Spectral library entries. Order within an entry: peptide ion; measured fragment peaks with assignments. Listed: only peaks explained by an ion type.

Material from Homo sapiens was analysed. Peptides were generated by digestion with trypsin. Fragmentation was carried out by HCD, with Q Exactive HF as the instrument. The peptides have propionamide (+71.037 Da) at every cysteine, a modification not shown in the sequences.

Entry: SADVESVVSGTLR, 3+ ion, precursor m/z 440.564
102.055 ... 4 <E immonium>
112.087 ... 3 <R-NH3 immonium>
131.081 ... 23 <a2>
159.076 ... 16 <b2>
175.118 ... 22 <y1>
246.107 ... 5 <a3>
258.149 ... 8 <y5-H2O^2+>
271.174 ... 6 <y2-NH3>
274.101 ... 22 <b3>
288.202 ... 6 <y2>
298.139 ... 8 <int. VES-H2O>
316.149 ... 2 <int. VES>
344.143 ... 5 <int. DVE>
345.176 ... 7 <a4>
355.159 ... 3 <b4-H2O>
373.170 ... 8 <b4>
389.249 ... 9 <y3>
428.258 ... 3 <y4-H2O>
446.270 ... 33 <y4>
484.201 ... 3 <b5-H2O>
502.208 ... 5 <b5>
515.291 ... 7 <y5-H2O>
516.279 ... 4 <y5-NH3>
533.301 ... 100 <y5>
571.234 ... 12 <b6-H2O>
589.245 ... 5 <b6>
614.358 ... 5 <y6-H2O>
632.369 ... 35 <y6>
670.296 ... 3 <b7-H2O>
731.433 ... 3 <y7>
818.472 ... 4 <y8>
Estimated probability: 99%

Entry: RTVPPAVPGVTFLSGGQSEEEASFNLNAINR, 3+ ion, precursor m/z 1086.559
289.162 ... 15 <y2>
294.180 ... 12 <int. VPP>
329.229 ... 8 <a3>
330.138 ... 3 <int. SGGQ>
357.224 ... 19 <b3>
365.219 ... 8 <int. VPPA>
402.245 ... 8 <y3>
473.283 ... 7 <y4>
474.185 ... 6 <int. QSEE>
502.268 ... 3 <int. PGVTF>
587.324 ... 21 <y5>
602.846 ... 11 <b12-H2O^2+>
622.369 ... 12 <b6>
693.438 ... 22 <a7>
700.403 ... 13 <y6>
721.434 ... 100 <b7>
814.452 ... 22 <y7>
875.517 ... 4 <b9>
944.489 ... 8 <y8-NH3>
946.576 ... 7 <a10>
961.525 ... 17 <y8>
974.577 ... 12 <b10>
1031.525 ... 7 <y9-NH3>
1048.550 ... 39 <y9>
1057.622 ... 4 <b11-H2O>
1075.628 ... 11 <b11>
1119.589 ... 24 <y10>
1222.687 ... 10 <b12>
1230.631 ... 12 <y11-H2O>
1248.632 ... 17 <y11>
1269.115 ... 8 <y24^2+>
1307.778 ... 7 <a13>
1335.761 ... 13 <b13>
1377.677 ... 18 <y12>
1422.801 ... 9 <b14>
1506.714 ... 13 <y13>
1576.713 ... 4 <y14-NH3>
1593.755 ... 18 <y14>
1818.809 ... 3 <y17-NH3>
1922.884 ... 10 <y18>
Estimated probability: 99%

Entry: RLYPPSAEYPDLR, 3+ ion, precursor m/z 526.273
136.075 ... 53 <Y immonium>
158.091 ... 3 <y1-NH3>
175.118 ... 17 <y1>
201.086 ... 4 <int. AE>
213.086 ... 5 <int. PD>
217.132 ... 25 <b3^2+>
250.643 ... 15 <y4^2+>
265.656 ... 8 <b4^2+>
270.191 ... 6 <b2>
271.172 ... 3 <y2-NH3>
288.201 ... 100 <y2>
326.171 ... 3 <int. PDL>
348.693 ... 4 <b6-H2O^2+>
384.212 ... 4 <b7-H2O^2+>
403.228 ... 9 <y3>
405.259 ... 11 <a3>
433.253 ... 74 <b3>
482.219 ... 4 <int. PPSAE>
483.257 ... 7 <y4-NH3>
500.280 ... 52 <y4>
530.309 ... 4 <b4>
663.342 ... 23 <y5>
686.394 ... 5 <a6>
696.378 ... 25 <b6-H2O>
714.388 ... 16 <b6>
757.431 ... 11 <a7>
774.373 ... 3 <y6-H2O>
785.426 ... 17 <b7>
792.385 ... 15 <y6>
863.420 ... 9 <y7>
886.474 ... 16 <a8>
896.458 ... 7 <b8-H2O>
914.466 ... 34 <b8>
950.453 ... 8 <y8>
Estimated probability: 99%